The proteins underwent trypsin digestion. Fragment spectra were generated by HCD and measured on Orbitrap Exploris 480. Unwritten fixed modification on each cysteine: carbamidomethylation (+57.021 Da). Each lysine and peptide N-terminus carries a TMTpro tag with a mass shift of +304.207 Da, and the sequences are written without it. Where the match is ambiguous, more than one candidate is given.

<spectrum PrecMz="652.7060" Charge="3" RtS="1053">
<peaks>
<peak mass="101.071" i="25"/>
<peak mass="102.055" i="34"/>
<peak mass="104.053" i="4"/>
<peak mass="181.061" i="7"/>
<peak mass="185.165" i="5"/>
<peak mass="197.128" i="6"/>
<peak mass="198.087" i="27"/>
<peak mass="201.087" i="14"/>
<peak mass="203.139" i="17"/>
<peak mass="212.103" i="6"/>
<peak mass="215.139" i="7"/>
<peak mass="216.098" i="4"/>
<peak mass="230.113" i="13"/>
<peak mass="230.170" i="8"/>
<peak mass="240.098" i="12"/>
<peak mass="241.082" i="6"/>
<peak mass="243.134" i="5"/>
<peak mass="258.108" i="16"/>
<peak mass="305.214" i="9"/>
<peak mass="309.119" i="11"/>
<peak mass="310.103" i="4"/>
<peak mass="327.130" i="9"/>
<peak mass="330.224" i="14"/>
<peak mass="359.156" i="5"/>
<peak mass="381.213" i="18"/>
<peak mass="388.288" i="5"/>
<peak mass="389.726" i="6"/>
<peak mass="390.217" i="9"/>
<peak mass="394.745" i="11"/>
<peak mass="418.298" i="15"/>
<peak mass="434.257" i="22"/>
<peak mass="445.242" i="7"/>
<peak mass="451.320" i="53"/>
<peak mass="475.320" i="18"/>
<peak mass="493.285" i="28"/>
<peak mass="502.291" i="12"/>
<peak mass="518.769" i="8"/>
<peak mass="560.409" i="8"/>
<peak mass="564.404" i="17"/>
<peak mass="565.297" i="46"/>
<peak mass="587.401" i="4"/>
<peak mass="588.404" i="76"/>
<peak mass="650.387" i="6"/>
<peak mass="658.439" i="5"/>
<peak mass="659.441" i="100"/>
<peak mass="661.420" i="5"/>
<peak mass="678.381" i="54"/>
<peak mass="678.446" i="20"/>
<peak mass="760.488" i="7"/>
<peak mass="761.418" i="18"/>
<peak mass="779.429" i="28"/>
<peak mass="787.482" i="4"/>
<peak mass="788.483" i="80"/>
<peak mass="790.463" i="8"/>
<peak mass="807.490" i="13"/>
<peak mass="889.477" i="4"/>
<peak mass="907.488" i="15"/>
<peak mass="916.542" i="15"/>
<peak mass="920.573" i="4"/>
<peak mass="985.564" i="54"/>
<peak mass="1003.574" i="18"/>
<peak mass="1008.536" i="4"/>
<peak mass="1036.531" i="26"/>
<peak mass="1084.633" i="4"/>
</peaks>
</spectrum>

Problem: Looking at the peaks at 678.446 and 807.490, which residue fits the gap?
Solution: The gap amounts to 129.044; the matching residue is glutamate (E) at residue mass 129.043.

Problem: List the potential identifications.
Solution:
* EMLTQELENLK (high, 99%)

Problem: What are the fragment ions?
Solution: [(678.38, "b3"), (451.32, "y1"), (565.30, "b2"), (102.06, "imm E"), (779.43, "b4"), (1036.53, "b6"), (101.07, "imm Q"), (434.26, "b1"), (678.45, "y3"), (761.42, "b4-H2O"), (564.40, "y2"), (907.49, "b5"), (807.49, "y4"), (305.21, "cleaved tag"), (790.46, "y4-NH3"), (650.39, "a3"), (661.42, "y3-NH3"), (359.16, "TQE internal"), (1008.54, "a6"), (889.48, "b5-H2O"), (920.57, "y5"), (104.05, "imm M")]

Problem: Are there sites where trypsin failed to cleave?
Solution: None.

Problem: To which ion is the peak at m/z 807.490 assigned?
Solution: What appears at m/z 807.490 is y4, namely the last 4 residues (ENLK), charge 1+.

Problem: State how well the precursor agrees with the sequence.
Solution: The calculated m/z equals 652.7038; accordingly, the error equals +3.4 ppm.

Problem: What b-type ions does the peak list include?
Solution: b1, b2, b3, b4, b5 and b6.